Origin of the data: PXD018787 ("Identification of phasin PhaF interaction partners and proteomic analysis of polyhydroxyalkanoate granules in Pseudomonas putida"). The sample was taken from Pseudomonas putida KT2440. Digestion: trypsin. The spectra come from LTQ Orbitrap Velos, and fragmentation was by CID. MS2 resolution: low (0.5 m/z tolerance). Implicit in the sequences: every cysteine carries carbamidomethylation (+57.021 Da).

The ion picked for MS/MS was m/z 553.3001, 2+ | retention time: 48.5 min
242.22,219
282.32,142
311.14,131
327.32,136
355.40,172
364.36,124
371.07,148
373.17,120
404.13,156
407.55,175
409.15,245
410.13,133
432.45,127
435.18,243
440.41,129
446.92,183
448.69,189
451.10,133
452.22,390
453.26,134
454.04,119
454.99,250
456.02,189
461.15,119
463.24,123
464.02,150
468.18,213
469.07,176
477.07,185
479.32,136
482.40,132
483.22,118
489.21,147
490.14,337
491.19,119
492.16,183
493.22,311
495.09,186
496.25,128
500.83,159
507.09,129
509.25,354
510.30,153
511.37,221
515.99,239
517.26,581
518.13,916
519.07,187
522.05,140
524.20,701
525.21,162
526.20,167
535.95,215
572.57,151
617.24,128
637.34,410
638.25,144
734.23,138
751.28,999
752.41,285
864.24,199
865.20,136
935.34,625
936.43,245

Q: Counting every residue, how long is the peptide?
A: A total of 10 residues.

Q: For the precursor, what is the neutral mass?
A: Evaluating 2 × (m/z − 1.00728) gives 1104.586 Da.

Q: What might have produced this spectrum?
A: VAALNLDAYR (almost certain, 99%)

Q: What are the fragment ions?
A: 242.22 [b3] | 409.15 [y3] | 452.22 [b5-17] | 453.26 [b5-17+i] | 524.20 [y4] | 525.21 [y4+i] | 637.34 [y5] | 638.25 [y5+i] | 751.28 [y6] | 752.41 [y6+i] | 864.24 [y7] | 865.20 [y7+i] | 935.34 [y8] | 936.43 [y8+i]

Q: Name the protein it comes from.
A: Probable efflux pump outer membrane protein TtgC (ttgC, Q88N32), residues 81 to 90.

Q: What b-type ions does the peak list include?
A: b3.

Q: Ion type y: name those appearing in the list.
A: y3, y4, y5, y6, y7 and y8.

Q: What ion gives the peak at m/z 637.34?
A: The identity of the m/z 637.34 peak is y5: the last 5 residues (LDAYR), charge 1+.